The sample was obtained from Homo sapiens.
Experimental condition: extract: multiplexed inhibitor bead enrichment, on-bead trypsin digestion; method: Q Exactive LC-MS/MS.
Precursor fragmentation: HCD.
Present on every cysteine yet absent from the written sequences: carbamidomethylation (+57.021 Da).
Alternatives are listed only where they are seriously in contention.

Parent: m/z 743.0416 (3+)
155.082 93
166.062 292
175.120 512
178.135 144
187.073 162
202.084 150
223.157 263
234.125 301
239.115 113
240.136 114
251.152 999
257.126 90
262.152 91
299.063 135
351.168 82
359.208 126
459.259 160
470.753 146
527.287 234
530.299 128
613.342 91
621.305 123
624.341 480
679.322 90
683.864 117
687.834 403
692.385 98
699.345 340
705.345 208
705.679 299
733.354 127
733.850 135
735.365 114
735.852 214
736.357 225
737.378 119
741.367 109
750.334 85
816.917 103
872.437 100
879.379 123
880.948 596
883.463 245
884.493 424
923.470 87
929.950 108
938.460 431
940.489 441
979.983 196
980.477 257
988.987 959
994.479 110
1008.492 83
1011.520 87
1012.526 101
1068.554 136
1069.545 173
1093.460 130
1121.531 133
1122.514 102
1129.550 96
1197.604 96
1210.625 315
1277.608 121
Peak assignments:
175.12 y1 +R
613.34 y5
884.49 y8 +ATV
1210.63 y12
683.86 y13++ +R
816.92 y15++ +HE
880.95 y17++ +GA
938.46 y18++ +D
988.99 y19++ +T
705.35 y20+++ +H
251.15 b2 +LH
872.44 y17-NH3++
929.95 y18-NH3++
979.98 y19-H2O++
980.48 y19-NH3++
223.16 a2
155.08 int. PG
187.07 int. DA
239.12 int. HT
705.68 y20+++ isotope
Assignment: LHTDGAHERPGGDATVTISHR 90%
Modified residues: none
Chemical formula: C92H147N33O32
Calculated monoisotopic mass: 2226.0890 Da
From protein: Bifunctional methylenetetrahydrofolate dehydrogenase/cyclohydrolase, mitochondrial (MTHFD2, P13995)
Species: Homo sapiens
Observed mass: 2226.103 Da
Residues whose order the peaks leave open: G5-A6, H7-E8, P10-D13, A14-V16, T17-H20